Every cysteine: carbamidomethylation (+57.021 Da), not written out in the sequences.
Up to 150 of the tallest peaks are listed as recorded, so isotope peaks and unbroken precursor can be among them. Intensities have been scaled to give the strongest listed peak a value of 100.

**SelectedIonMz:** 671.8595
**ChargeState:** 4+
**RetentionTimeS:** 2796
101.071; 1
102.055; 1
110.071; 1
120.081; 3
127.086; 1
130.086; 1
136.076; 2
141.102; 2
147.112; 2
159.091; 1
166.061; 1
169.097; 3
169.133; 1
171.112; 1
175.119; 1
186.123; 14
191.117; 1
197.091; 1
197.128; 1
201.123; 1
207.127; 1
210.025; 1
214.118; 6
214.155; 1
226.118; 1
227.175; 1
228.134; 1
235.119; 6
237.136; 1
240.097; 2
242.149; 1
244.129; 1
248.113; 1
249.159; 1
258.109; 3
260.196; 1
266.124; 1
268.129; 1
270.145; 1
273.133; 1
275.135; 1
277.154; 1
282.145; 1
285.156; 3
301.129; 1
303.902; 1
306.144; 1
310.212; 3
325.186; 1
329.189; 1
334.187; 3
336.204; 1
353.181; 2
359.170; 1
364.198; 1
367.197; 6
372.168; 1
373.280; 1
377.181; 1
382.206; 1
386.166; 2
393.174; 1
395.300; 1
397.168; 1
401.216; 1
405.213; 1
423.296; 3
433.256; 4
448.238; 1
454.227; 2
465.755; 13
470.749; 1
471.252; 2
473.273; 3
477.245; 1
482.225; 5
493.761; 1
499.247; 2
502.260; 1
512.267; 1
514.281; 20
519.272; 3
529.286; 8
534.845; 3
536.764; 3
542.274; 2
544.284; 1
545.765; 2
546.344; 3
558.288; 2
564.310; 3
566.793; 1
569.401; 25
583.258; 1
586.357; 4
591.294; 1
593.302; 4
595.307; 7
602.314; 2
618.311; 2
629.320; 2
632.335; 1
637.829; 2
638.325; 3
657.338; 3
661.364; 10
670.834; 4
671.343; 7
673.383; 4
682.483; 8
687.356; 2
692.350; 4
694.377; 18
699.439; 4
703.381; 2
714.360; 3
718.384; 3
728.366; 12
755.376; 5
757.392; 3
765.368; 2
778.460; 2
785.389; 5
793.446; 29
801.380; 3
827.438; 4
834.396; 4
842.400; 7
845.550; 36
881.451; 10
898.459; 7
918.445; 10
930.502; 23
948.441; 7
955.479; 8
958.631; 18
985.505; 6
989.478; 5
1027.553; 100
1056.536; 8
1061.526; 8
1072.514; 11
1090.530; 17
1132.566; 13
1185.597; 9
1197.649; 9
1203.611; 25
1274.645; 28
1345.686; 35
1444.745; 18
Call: NVAAFSLGAHYATLAAVPHVVIN[+0.9840]GYK (prob. 0.90)
Theoretical neutral mass: 2683.4122 Da
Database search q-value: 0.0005
From protein: 60S acidic ribosomal protein P0 (PPAR00522_LOCUS22097, A0A7S0YXH1)
Protein positions: 223-248
Precursor neutral mass: 2683.409 Da
Order taken from the database: N1-V2, A4-L7, G8-A15, A16-V17, G24-Y25
Matched peaks: Imm-H 110.071, Imm-F 120.081, y1-NH3 130.086, Imm-Y 136.076, y1 147.112, a2 186.123, b2-NH3 197.091, b2 214.118, int(VAA) 242.149, int(GAH) 266.124, b3-NH3 268.129, b3 285.156, int(AFS) 306.144, int(VPH) 334.187, int(HVV) 336.204, y3 367.197, int(AHY) 372.168, int(AAFS) 377.181, int(FSLG) 405.213, int(VPHV) 433.256, y8++ 465.755, y4 482.225, y9++ 514.281, y5 595.307, int(PHVVIN[+0.9840]) 661.364, y6 694.377, b7 703.381, y7 793.446, y8 930.502, y9 1027.553, y11 1197.649

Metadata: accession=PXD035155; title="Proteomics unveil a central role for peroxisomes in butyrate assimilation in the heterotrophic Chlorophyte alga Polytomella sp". The sample analysed here came from Polytomella sp. SAG 198.80. Sample conditions: strain: SAG 198.80; material: cells; medium: HBP medium with butyrate (1 gC/L); time: exponential growth phase. Proteolysis was carried out with trypsin. Recorded on Q Exactive HF.